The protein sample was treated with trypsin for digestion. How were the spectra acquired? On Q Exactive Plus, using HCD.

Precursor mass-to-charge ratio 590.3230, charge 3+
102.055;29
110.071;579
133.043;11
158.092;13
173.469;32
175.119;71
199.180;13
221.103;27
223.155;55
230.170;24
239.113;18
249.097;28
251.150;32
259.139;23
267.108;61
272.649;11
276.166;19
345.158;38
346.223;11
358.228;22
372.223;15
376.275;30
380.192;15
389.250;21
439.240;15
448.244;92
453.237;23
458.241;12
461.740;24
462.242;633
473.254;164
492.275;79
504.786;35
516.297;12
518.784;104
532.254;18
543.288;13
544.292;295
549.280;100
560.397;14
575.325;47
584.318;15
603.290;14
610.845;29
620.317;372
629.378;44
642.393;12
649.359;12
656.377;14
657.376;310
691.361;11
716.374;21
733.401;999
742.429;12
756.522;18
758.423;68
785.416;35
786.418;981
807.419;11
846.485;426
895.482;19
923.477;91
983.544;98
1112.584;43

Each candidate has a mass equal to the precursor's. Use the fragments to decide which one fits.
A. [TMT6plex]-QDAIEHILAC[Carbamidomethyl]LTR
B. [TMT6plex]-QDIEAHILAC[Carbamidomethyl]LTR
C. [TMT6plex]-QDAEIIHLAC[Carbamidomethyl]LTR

Answer A: [TMT6plex]-QDAIEHILAC[Carbamidomethyl]LTR. Count the b and y ions that match: 20 for A, 17 for B and 15 for C.

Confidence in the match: 99%
Assignments: y1 = 175.119; y2 = 276.166; y3 = 389.250; y4 = 549.280; y5 = 620.317; y6 = 733.401; y7 = 846.485; y8 = 983.544; y8^2+ = 492.275; y9 = 1112.584; b1 = 358.228; b2 = 473.254; b3 = 544.292; b4 = 657.376; b5 = 786.418; b6 = 923.477; b6^2+ = 462.242; b7^2+ = 518.784; b8^2+ = 575.325; b9^2+ = 610.845; y1-NH3 = 158.092; y2-NH3 = 259.139; y3-NH3 = 372.223; y4-NH3 = 532.254; y5-NH3 = 603.290; y6-NH3 = 716.374; b6-H2O^2+ = 453.237; a3 = 516.297; a4 = 629.378; a5 = 758.423; a6 = 895.482; parent-H2O^3+ = 584.318; int. HI-CO = 223.155; int. EH-CO = 239.113; int. EH-H2O = 249.097; int. HI = 251.150; int. EH = 267.108; int. LAC[Carbamidomethyl] = 345.158; int. IEH = 380.192; int. ILAC[Carbamidomethyl] = 458.241; imm(E) = 102.055; imm(H) = 110.071; imm(C(cam)) = 133.043; whole tag = 230.170